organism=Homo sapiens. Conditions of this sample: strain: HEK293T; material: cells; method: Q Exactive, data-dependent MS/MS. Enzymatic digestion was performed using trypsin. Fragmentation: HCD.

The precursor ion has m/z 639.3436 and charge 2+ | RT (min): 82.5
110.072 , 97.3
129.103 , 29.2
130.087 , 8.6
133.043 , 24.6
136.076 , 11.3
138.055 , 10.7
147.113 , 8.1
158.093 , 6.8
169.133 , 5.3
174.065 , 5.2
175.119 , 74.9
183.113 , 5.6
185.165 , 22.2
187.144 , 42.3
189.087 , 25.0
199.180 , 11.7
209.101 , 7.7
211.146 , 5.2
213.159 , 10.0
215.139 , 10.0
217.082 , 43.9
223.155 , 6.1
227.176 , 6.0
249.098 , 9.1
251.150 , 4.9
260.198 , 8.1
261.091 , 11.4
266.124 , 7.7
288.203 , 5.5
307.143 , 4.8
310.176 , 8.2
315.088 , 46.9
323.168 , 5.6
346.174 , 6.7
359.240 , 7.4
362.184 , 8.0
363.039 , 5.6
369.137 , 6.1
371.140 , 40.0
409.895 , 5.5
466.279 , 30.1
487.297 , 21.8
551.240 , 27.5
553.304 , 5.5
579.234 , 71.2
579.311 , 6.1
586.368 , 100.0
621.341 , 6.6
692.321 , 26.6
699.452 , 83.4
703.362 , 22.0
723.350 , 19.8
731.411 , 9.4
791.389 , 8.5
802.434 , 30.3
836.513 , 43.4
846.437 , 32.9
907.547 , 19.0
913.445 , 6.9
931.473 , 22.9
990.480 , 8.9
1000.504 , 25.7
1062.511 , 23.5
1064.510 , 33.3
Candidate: [-17.0265]-QVC[+57.0215]AHIVQAIR
Probability: 0.99
Could also be: none found
PTMs: cyclisation to pyroglutamate on the N-terminus and carbamidomethylation on C3; Molecular formula: C55H92N18O15S; Precursor error: +1.3 ppm; Explained intensity: 54%; Backbone bonds with an ion: 8 of 10; Protein: E3 ubiquitin-protein ligase MYCBP2 (MYCBP2, O75592); Residues: 3968-3978
Labelled peaks:
y1	175.119
y2	288.203
y3	359.240
y4	487.297
y5	586.368
y6	699.452
y7	836.513
y8	907.547
b3	371.140
b5	579.234
b6	692.321
b7	791.389
b9	990.480
y1-NH3	158.093
a2	183.113
a5	551.240
internal IV-CO	185.165
internal AH	209.101
internal IV	213.159
internal HI-CO	223.155
internal HI	251.150
internal C[+57.0215]AH	369.137
imm(H)	110.072
imm(C(cam))	133.043